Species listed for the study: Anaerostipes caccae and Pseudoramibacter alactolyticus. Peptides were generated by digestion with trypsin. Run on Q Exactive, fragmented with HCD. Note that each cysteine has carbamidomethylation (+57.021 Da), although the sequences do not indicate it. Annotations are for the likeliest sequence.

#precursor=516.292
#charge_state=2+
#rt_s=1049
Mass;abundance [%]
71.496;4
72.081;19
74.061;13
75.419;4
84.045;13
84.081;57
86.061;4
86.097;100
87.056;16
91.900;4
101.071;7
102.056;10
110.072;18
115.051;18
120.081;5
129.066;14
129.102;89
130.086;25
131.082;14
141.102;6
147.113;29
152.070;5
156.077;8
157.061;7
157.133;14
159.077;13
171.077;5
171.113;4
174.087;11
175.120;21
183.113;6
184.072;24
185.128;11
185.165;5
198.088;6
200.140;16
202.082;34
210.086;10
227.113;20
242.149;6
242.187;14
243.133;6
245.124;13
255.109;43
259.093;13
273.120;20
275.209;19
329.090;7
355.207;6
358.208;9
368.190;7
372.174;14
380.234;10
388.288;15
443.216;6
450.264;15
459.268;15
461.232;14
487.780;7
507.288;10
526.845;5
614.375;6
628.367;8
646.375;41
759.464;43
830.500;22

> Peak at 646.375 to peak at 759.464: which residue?
Measured gap 113.089 versus residue mass 113.084: a match to leucine or isoleucine (L/I).

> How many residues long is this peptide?
It has 10 residues.

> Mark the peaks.
147.113: y1, 275.209: y2, 388.288: y3, 646.375: y5, 759.464: y6, 380.234: y6(2+), 830.500: y7, 459.268: y8(2+), 487.780: y9(2+), 115.051: b2, 202.082: b3, 273.120: b4, 129.102: y1-H2O, 130.086: y1-NH3, 628.367: y5-H2O, 450.264: y8-H2O(2+), 184.072: b3-H2O, 255.109: b4-H2O, 368.190: b5-H2O, 87.056: a2, 174.087: a3, 245.124: a4, 507.288: prec-H2O(2+), 131.082: internal SA-CO, 157.133: internal AI-CO, 159.077: internal SA, 185.128: internal AI, 242.187: internal LK, 243.133: internal IE, 259.093: internal EE, 372.174: internal IEE, 443.216: internal AIEE, 84.045: imm. E-H2O, 84.081: imm. K-NH3, 86.097: imm. L/I, 102.056: imm. E

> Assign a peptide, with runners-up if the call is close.
GGSAIEELKK - 0.99

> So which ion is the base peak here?
Ion: imm. L/I. m/z: 86.097. Corresponds to the immonium ion of leucine or isoleucine.